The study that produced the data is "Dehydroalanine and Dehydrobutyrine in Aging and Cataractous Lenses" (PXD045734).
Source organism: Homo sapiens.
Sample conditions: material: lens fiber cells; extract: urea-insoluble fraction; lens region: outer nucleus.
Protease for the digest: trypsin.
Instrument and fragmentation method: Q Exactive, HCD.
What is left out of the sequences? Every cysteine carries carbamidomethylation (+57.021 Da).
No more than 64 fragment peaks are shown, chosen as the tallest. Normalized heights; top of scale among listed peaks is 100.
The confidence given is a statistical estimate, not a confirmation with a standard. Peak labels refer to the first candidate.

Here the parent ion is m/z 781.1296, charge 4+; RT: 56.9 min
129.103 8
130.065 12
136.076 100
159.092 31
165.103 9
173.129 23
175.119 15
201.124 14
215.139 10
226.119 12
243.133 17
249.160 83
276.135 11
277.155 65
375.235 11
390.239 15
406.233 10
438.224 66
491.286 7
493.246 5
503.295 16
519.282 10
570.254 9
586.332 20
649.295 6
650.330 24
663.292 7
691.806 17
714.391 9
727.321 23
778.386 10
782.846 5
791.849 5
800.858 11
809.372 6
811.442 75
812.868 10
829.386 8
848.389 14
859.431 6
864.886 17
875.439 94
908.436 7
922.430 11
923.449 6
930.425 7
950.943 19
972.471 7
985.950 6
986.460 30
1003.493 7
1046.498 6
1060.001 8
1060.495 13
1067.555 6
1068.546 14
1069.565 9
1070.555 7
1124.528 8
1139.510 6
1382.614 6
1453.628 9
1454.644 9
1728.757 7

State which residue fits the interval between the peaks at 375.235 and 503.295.
They sit 128.060 apart, and that matches glutamine (Q) (residue mass 128.059).

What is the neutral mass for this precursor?
Neutral mass = 4 × (m/z − 1.00728) = 3120.489 Da.

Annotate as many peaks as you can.
m/z 136.076: Imm-Y
m/z 159.092: Imm-W
m/z 173.129: int(SL-CO)
m/z 175.119: y1
m/z 201.124: int(SL)
m/z 215.139: int(LE-CO)
m/z 226.119: int(QP)
m/z 243.133: int(LE)
m/z 249.160: a2
m/z 276.135: int(FQ)
m/z 277.155: b2
m/z 375.235: y3
m/z 390.239: b3
m/z 438.224: y7(2+)
m/z 491.286: a4
m/z 493.246: y8-H2O(2+)
m/z 503.295: y4
m/z 519.282: b4
m/z 586.332: y5-CH4SO
m/z 650.330: y5
m/z 714.391: y6-CH4SO
m/z 778.386: y6
m/z 811.442: y7-CH4SO
m/z 829.386: b13(2+)
m/z 875.439: y7
m/z 922.430: b14(2+)
m/z 950.943: b15(2+)
m/z 986.460: b16(2+)
m/z 1003.493: y8
m/z 1060.001: b17(2+)
m/z 1060.495: b17(2+) isotope

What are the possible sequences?
YLLEPGDFRHWNEWGAFQPQM[+15.9949]QSLR
Conf.: very strong